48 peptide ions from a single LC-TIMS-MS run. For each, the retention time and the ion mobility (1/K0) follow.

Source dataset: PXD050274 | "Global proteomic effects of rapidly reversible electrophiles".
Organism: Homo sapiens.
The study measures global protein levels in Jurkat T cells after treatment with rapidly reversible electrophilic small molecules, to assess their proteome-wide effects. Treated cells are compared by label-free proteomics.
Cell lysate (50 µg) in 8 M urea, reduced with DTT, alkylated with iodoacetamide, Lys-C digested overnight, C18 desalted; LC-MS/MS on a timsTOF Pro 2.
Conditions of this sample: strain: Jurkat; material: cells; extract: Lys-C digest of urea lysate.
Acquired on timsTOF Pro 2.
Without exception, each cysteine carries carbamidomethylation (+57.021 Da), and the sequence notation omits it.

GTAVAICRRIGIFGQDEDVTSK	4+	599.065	31.5	0.833
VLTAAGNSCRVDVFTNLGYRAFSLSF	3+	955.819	47.8	1.001
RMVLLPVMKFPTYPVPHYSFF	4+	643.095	47.5	0.928
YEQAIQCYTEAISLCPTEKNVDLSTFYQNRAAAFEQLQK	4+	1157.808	42.7	1.222
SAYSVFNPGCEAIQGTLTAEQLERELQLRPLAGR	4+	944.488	46.6	1.076
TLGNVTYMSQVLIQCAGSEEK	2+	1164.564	42.1	1.231
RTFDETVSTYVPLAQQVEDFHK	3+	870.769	39.0	1.027
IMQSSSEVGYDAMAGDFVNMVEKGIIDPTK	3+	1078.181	51.5	1.076
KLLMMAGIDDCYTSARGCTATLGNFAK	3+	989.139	36.6	1.039
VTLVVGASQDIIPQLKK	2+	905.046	37.1	1.154
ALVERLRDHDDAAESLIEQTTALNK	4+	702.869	34.2	0.922
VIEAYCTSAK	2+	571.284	20.9	0.846
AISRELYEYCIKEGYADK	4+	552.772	28.6	0.808
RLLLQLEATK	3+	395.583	30.7	0.710
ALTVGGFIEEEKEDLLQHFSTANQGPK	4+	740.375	46.3	0.918
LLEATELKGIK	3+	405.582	28.5	0.732
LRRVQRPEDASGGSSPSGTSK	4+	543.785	13.7	0.759
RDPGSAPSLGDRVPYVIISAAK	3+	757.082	35.2	0.914
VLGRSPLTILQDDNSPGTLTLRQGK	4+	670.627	36.1	0.907
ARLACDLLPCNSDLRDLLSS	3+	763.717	42.2	0.901
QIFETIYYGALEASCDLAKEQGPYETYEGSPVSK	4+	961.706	49.2	1.043
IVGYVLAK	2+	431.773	28.4	0.767
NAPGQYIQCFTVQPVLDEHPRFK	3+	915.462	37.0	0.997
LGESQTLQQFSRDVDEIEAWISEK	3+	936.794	54.8	0.973
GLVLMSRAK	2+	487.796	24.1	0.830
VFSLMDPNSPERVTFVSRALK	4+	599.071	37.9	0.840
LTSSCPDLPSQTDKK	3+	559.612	20.3	0.815
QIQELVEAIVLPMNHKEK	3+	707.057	41.0	0.962
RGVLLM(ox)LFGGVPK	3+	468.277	39.8	0.764
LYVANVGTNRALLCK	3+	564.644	29.5	0.820
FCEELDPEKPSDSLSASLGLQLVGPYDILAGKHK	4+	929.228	44.0	1.053
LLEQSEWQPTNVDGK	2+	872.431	30.7	1.034
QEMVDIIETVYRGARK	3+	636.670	38.7	0.848
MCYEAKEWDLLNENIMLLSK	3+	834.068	46.3	0.924
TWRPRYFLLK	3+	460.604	31.4	0.788
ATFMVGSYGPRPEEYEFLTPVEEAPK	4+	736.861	41.3	0.968
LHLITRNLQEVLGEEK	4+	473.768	33.8	0.736
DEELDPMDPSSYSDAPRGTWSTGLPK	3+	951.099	38.3	0.997
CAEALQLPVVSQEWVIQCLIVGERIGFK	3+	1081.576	55.0	1.133
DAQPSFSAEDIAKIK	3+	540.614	32.1	0.844
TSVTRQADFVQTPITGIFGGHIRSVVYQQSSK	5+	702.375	37.9	0.925
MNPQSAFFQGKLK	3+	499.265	30.6	0.776
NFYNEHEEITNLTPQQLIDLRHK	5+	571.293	35.5	0.813
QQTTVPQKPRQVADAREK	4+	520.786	15.6	0.823
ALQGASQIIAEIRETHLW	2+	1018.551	47.2	1.262
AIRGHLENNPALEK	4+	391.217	18.8	0.739
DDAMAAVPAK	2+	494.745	22.0	0.775
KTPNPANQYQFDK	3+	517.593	22.0	0.721